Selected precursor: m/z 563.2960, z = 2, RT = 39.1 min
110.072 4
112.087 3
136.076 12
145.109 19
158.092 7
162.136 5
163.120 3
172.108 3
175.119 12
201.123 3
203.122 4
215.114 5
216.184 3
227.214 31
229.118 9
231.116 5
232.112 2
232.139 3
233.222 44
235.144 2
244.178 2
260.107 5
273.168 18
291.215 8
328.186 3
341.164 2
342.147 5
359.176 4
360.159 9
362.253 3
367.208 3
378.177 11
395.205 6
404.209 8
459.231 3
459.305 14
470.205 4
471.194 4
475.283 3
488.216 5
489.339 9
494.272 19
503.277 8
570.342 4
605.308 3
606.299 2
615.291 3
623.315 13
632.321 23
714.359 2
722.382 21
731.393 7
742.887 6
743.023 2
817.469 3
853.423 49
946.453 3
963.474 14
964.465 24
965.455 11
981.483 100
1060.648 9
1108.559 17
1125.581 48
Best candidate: [+144.1021]-QMVEVYGR 99%
Modified residues: an iTRAQ 4-plex tag on the N-terminus; Elemental formula: C46[13C]3H80N13[15N]O14S; Monoisotopic mass: 1124.5770 Da; Bonds covered: 7 of 7; Observed mass: 1124.577 Da; Order taken from the database: none
Fragment annotation: 175.119 = y1, 232.139 = y2, 395.205 = y3, 494.272 = y4, 623.315 = y5, 722.382 = y6, 853.423 = y7, 273.168 = b1, 404.209 = b2, 503.277 = b3, 632.321 = b4, 731.393 = b5, 158.092 = y1-NH3, 215.114 = y2-NH3, 378.177 = y3-NH3, 605.308 = y5-H2O, 615.291 = b4-NH3, 714.359 = b5-NH3, 475.283 = a3, 1125.581 = precursor, 328.186 = internal-VEV, 342.147 = internal-MVE-H2O, 360.159 = internal-MVE, 459.231 = internal-MVEV, 112.087 = imm. R-NH3, 136.076 = imm. Y, 145.109 = cleaved tag

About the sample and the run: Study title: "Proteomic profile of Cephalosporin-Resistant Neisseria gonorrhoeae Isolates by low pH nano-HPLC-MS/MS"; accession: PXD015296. The sample originates from Neisseria gonorrhoeae. The sample: material: cells; medium: GC agar; time: 20 h growth; extract: whole-cell lysate, tryptic peptides; itraq channels: reference strain ATCC 49226 (114) and three cephalosporin-resistant clinical isolates (115, 116, 117). Digestion protease: trypsin. Tandem mass spectra were obtained on Q Exactive.